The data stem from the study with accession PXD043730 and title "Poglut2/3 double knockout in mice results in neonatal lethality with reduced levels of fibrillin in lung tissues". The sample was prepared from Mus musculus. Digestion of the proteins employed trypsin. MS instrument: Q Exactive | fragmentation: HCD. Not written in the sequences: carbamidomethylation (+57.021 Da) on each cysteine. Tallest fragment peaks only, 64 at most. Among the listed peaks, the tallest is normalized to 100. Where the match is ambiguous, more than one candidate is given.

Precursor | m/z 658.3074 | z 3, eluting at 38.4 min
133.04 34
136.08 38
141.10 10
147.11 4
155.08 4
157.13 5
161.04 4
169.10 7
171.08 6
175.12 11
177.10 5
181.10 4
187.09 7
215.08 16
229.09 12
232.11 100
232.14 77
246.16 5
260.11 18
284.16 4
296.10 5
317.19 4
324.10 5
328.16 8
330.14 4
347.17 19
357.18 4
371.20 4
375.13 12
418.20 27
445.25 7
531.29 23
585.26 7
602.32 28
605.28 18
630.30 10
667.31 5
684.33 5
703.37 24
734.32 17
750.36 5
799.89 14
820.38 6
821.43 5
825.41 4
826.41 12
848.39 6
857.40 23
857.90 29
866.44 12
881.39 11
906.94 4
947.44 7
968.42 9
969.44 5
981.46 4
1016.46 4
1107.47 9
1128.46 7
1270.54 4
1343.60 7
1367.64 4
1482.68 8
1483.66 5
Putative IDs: {"CVDVRPGYCYTALAN[Deamidated]GR": "firm"}
PTMs: deamidation on N15; Theoretical neutral mass: 1971.8931 Da; Precursor mass error: +3.7 ppm; Share of listed intensity explained: 70%; Bonds covered: 14 of 16; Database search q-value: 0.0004; Species: Mus musculus; Measured neutral mass: 1971.900 Da
Peaks accounted for: y(1) at 175.12; y(2) at 232.14; y(3) at 347.17; y(4) at 418.20; y(5) at 531.29; y(6) at 602.32; y(7) at 703.37; y(8) at 866.44; y(12) at 1343.60; y(13)++ at 750.36; y(14)++ at 799.89; y(15)++ at 857.40; y(16)++ at 906.94; b(2) at 260.11; b(3) at 375.13; b(5) at 630.30; b(8) at 947.44; b(9) at 1107.47; b(10) at 1270.54; y(3)-NH3 at 330.14; y(13)-NH3 at 1482.68; y(15)-H2O++ at 848.39; a(1) at 133.04; a(2) at 232.11; internal-PG at 155.08; internal-YC at 324.10; internal-LAN[Deamidated]G at 357.18; internal-DVR at 371.20; imm Y at 136.08; y(15)++ iso1 at 857.90